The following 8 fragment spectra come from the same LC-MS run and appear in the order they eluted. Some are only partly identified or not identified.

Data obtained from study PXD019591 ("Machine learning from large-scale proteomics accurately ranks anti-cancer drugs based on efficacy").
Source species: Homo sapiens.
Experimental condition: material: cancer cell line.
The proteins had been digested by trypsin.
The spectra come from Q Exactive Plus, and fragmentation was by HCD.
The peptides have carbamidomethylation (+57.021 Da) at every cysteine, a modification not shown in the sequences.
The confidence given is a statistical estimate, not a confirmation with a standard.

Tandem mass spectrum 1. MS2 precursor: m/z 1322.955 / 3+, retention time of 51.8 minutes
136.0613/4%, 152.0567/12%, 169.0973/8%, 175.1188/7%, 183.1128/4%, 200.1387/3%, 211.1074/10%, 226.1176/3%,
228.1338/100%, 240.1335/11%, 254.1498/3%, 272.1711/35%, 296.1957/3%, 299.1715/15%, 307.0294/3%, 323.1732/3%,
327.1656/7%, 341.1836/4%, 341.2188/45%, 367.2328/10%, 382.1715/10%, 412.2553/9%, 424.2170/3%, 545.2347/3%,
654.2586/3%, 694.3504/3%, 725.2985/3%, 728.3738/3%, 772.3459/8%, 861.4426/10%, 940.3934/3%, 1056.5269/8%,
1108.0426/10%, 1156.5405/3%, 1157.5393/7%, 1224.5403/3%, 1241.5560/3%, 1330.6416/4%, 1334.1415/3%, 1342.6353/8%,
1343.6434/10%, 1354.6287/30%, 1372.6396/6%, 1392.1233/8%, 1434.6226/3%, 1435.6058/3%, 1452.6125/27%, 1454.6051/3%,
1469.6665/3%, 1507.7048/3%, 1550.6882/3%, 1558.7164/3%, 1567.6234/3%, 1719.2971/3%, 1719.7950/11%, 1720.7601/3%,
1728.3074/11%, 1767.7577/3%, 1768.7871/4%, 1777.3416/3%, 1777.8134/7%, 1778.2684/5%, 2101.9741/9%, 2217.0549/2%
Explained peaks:
m/z 169.10: int AP
m/z 175.12: y1
m/z 200.14: a2
m/z 211.11: b2-NH3
m/z 228.13: b2
m/z 240.13: int APA
m/z 272.17: y2
m/z 299.17: int NLA
m/z 341.18: int PAAT
m/z 341.22: b3
m/z 412.26: b4
m/z 654.26: y5
m/z 725.30: y6
m/z 728.37: y7-H3PO4
m/z 940.39: y8
m/z 1108.04: y21-H3PO4++
m/z 1156.54: y11-H3PO4
m/z 1157.54: y11-H3PO4 isotope
m/z 1342.64: y26-H3PO4++
m/z 1354.63: y13-H3PO4
m/z 1452.61: y13
m/z 1469.67: y14-H3PO4
m/z 1507.70: y29-H3PO4++
m/z 1567.62: y14
m/z 1728.31: y34-H3PO4++
m/z 1767.76: y16
m/z 1768.79: y34-NH3++
Top hit: LNLAPAATTSNEPSGNNPPTHLSLDPTNAENTASQS[+79.9663]PR via the M+2 peak
Est. probability: 0.80
Close rivals: LNLAPAATTSNEPSGNNPPTHLSLDPTNAENTAS[+79.9663]QSPR via the M+2 peak (0.05)
Localization is not certain.
Protein match: Death domain-associated protein 6 (DAXX, Q9UER7)
Measured neutral mass: 3965.843 Da (M+2 peak)

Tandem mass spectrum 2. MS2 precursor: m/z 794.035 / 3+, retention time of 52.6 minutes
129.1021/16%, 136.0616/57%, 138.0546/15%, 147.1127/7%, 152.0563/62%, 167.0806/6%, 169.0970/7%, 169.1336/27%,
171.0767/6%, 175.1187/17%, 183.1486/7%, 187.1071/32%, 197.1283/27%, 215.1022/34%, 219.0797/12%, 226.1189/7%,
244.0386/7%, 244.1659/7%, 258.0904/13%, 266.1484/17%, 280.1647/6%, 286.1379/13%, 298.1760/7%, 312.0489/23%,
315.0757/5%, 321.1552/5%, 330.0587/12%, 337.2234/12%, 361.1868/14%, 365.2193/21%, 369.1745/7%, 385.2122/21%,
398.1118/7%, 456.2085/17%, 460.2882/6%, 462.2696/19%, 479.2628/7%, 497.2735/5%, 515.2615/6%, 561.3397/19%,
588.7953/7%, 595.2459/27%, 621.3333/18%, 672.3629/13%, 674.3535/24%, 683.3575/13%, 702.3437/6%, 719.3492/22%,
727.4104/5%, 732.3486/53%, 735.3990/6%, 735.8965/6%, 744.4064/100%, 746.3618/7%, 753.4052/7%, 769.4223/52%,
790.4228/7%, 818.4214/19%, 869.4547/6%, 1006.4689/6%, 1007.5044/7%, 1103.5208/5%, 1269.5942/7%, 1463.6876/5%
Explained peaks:
m/z 129.10: y1-H2O
m/z 147.11: y1
m/z 169.13: a2
m/z 197.13: b2
m/z 244.17: y2
m/z 266.15: int PPA
m/z 337.22: a4
m/z 365.22: b4
m/z 462.27: b5
m/z 497.27: y5-H3PO4
m/z 561.34: b6
m/z 595.25: y5
m/z 732.35: y15-H3PO4++
m/z 790.42: a8
m/z 818.42: b8
m/z 1006.47: y10
m/z 1103.52: y11
m/z 1269.59: y13-H3PO4
m/z 1463.69: y15-H3PO4
Top hit: VPPAPVPCPPPS[+79.9663]PGPSAVPSS[+79.9663]PK via the M+1 peak
Est. probability: 0.65
Close rivals: VPPAPVPCPPPS[+79.9663]PGPSAVPS[+79.9663]SPK via the M+1 peak (0.30)
Localization is not certain.
Protein match: BAG family molecular chaperone regulator 3 (BAG3, O95817)
Measured neutral mass: 2379.083 Da (M+1 peak)

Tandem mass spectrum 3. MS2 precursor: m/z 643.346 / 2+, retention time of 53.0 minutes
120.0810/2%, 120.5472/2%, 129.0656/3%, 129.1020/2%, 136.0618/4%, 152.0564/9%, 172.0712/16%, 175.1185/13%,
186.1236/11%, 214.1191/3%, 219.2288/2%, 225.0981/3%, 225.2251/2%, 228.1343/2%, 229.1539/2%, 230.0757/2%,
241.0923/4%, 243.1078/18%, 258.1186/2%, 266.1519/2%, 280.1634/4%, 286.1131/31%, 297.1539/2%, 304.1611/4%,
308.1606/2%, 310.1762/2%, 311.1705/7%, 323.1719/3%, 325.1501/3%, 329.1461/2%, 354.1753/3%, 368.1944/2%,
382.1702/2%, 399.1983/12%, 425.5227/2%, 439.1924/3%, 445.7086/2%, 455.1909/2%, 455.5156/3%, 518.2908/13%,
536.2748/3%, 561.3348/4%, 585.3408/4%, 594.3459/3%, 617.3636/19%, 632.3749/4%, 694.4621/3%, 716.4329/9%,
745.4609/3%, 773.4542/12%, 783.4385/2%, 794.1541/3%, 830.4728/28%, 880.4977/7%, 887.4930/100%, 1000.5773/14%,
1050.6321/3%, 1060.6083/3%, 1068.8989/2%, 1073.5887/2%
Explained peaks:
m/z 172.07: b2
m/z 175.12: y1
m/z 214.12: int GGV
m/z 228.13: int NL
m/z 258.12: a3
m/z 286.11: b3
m/z 304.16: y2
m/z 382.17: b4-NH3
m/z 399.20: b4
m/z 439.19: b5-NH3
m/z 518.29: y4
m/z 617.36: y5
m/z 716.43: y6
m/z 773.45: y7
m/z 830.47: y8
m/z 887.49: y9
m/z 1000.58: y10
Top hit: [+43.0058]-AGNLGGGVVTIER
Est. probability: 0.75
Close rivals: none
Measured neutral mass: 1284.677 Da

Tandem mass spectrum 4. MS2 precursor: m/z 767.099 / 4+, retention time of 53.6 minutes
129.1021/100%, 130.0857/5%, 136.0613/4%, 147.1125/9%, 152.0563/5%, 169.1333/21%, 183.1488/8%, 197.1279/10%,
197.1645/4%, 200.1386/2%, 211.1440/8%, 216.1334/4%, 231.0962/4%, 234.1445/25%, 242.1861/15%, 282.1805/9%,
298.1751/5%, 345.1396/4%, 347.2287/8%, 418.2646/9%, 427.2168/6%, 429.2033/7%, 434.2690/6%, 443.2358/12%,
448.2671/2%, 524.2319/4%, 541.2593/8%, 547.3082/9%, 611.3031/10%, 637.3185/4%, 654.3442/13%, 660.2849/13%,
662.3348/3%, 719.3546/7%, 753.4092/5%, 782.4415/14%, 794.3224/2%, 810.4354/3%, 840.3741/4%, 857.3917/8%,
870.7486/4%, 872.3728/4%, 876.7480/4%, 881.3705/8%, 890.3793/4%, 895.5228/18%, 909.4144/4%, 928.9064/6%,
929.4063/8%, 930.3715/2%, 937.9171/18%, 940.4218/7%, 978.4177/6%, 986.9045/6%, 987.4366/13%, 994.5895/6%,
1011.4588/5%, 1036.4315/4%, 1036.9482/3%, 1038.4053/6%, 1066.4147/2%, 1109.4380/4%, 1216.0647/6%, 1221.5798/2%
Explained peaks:
m/z 129.10: y1-H2O
m/z 130.09: y1-NH3
m/z 147.11: y1
m/z 211.14: b4-NH3++
m/z 216.13: y2-H2O
m/z 234.14: y2
m/z 242.19: b2
m/z 298.18: int PVT
m/z 345.14: int TEN
m/z 347.23: y3
m/z 418.26: y4
m/z 427.22: int PVTE
m/z 448.27: b8++
m/z 541.26: int PVTEN
m/z 547.31: y5
m/z 654.34: int PVTENL
m/z 662.33: y6
m/z 719.35: y7
m/z 782.44: b7
m/z 895.52: b8
m/z 930.37: y17-H3PO4++
m/z 986.90: y18-H3PO4++
m/z 994.59: b9
Top hit: IKPVTENLVLS[+79.9663]SHTGFCQS[+79.9663]SGDEALSK via the M+1 peak
Est. probability: 0.20
Close rivals: IKPVTENLVLSSHTGFCQS[+79.9663]S[+79.9663]GDEALSK via the M+1 peak (0.15); IKPVTENLVLS[+79.9663]SHTGFCQSS[+79.9663]GDEALSK via the M+1 peak (0.10); IKPVTENLVLSS[+79.9663]HTGFCQS[+79.9663]SGDEALSK via the M+1 peak (0.10)
Localization is not certain.
Measured neutral mass: 3064.367 Da (M+1 peak)

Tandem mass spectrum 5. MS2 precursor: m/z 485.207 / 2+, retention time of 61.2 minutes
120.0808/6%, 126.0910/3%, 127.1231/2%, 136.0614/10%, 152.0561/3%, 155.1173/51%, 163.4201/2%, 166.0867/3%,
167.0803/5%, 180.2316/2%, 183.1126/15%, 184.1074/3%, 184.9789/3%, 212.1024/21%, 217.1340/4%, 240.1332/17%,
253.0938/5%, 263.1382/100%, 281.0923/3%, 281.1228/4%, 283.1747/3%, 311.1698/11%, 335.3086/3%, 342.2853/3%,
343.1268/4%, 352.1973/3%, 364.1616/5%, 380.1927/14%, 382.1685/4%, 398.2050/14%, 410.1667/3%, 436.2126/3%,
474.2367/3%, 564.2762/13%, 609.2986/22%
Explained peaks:
m/z 120.08: Imm-F
m/z 166.09: y1
m/z 183.11: b2-H3PO4
m/z 184.11: int PN-CO
m/z 212.10: int PN
m/z 240.13: b3-H3PO4
m/z 253.09: a2
m/z 263.14: y2
m/z 281.09: b2
m/z 311.17: b4-H3PO4
m/z 398.21: b5-H3PO4
m/z 436.21: parent-H3PO4++
m/z 474.24: y4
m/z 609.30: b7-H3PO4
Top hit: S[+79.9663]IGASPNPF
Est. probability: 0.98
Close rivals: none
Modifications: phosphorylation on S1
Explained intensity: 61%
Protein match: DNA polymerase alpha catalytic subunit (POLA1, P09884)
Measured neutral mass: 968.399 Da
Termini: one end was not made by the enzyme

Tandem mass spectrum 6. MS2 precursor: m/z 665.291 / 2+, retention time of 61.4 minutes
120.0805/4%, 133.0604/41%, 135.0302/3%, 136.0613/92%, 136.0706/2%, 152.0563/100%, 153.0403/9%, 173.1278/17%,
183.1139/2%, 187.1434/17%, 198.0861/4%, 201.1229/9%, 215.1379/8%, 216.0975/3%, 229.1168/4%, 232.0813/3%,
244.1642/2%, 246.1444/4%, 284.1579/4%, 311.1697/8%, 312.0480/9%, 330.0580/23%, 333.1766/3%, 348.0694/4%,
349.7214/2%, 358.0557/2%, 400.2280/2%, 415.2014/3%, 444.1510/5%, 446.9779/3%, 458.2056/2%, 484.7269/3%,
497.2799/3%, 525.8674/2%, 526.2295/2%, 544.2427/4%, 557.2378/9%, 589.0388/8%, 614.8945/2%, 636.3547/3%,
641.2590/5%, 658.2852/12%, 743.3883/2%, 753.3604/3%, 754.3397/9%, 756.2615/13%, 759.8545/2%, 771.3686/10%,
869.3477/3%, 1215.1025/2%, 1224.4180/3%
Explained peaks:
m/z 133.06: y1
m/z 187.14: a2
m/z 215.14: b2
m/z 229.12: y2-NH3
m/z 246.14: y2
m/z 284.16: b3-H3PO4
m/z 333.18: y3
m/z 415.20: b4-H3PO4
m/z 544.24: b5-H3PO4
m/z 658.29: b6-H3PO4
m/z 756.26: b6
m/z 771.37: b7-H3PO4
m/z 869.35: b7
Top hit: TLS[+79.9663]MENIQSLN
Est. probability: 0.98
Close rivals: none
Modifications: phosphorylation on S3
Explained intensity: 25%
Measured neutral mass: 1328.567 Da
Termini: one end was not made by the enzyme

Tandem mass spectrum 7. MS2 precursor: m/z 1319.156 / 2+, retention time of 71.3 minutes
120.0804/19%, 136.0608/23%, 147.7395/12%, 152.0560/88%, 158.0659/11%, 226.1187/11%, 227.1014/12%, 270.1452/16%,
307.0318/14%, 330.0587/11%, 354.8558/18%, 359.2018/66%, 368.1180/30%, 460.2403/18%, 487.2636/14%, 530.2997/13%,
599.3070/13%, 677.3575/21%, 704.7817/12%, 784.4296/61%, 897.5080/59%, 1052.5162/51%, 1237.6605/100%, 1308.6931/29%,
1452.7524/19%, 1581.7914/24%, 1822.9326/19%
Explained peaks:
m/z 120.08: Imm-F
m/z 226.12: int QP
m/z 270.15: b3-H3PO4
m/z 359.20: y3
m/z 368.12: b3
m/z 487.26: y4
m/z 530.30: b5-H3PO4
m/z 784.43: y7
m/z 897.51: y8
m/z 1237.66: y12
m/z 1308.69: y13
m/z 1452.75: y15
m/z 1581.79: y16
m/z 1822.93: y19
Top hit: S[+79.9663]TVFLSVGAIEGSAPGADLPSLQPSR via the M+1 peak
Est. probability: 0.50
Close rivals: ST[+79.9663]VFLSVGAIEGSAPGADLPSLQPSR via the M+1 peak (0.25); STVFLS[+79.9663]VGAIEGSAPGADLPSLQPSR via the M+1 peak (0.15)
Localization is not certain.
Protein match: SH3 and multiple ankyrin repeat domains protein 3 (SHANK3, Q9BYB0)
Measured neutral mass: 2636.297 Da (M+1 peak)

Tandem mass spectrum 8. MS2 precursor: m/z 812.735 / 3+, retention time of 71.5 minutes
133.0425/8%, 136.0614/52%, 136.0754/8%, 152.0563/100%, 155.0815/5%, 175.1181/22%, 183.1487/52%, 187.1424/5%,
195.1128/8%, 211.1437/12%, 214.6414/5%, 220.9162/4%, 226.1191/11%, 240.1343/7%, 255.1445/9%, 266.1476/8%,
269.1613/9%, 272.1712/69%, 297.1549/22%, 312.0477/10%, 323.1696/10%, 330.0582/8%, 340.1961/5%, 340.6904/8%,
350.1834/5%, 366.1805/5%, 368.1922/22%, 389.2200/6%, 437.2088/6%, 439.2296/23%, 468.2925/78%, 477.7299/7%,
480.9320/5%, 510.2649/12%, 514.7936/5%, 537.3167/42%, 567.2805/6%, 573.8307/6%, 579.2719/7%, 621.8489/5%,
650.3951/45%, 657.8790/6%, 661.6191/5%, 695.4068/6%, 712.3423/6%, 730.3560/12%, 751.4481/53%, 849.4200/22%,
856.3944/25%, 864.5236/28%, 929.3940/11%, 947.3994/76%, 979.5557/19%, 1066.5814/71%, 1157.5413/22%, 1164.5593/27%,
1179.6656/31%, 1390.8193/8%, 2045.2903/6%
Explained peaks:
m/z 133.04: Imm-C(cam)
m/z 136.08: Imm-Y
m/z 155.08: b2
m/z 175.12: y1
m/z 183.15: int PL-CO
m/z 211.14: int PL
m/z 226.12: b3
m/z 240.13: int PAA
m/z 255.14: y2-NH3
m/z 269.16: y5-H3PO4++
m/z 272.17: y2
m/z 297.15: b4
m/z 340.20: a5
m/z 350.18: b5-H2O
m/z 366.18: y6-NH3++
m/z 368.19: b5
m/z 439.23: b6
m/z 468.29: y4
m/z 510.26: b7
m/z 537.32: y5-H3PO4
m/z 567.28: b8
m/z 650.40: y6-H3PO4
m/z 695.41: y13-H3PO4++
m/z 712.34: b9-H2O
m/z 730.36: b9
m/z 751.45: y7-H3PO4
m/z 849.42: y7
m/z 864.52: y8-H3PO4
m/z 929.39: b11-H2O
m/z 947.40: b11
m/z 979.56: y9-H3PO4
m/z 1066.58: y10-H3PO4
m/z 1157.54: b13
m/z 1164.56: y10
m/z 1179.67: y11-H3PO4
Top hit: GPAAAAAGYGCPLLSDLTLS[+79.9663]PVPR via the M+2 peak
Est. probability: 0.99
Close rivals: none
Modifications: phosphorylation on S20
Explained intensity: 73%
Protein match: Transcription factor Gibbin (AHDC1, Q5TGY3)
Measured neutral mass: 2435.183 Da (M+2 peak)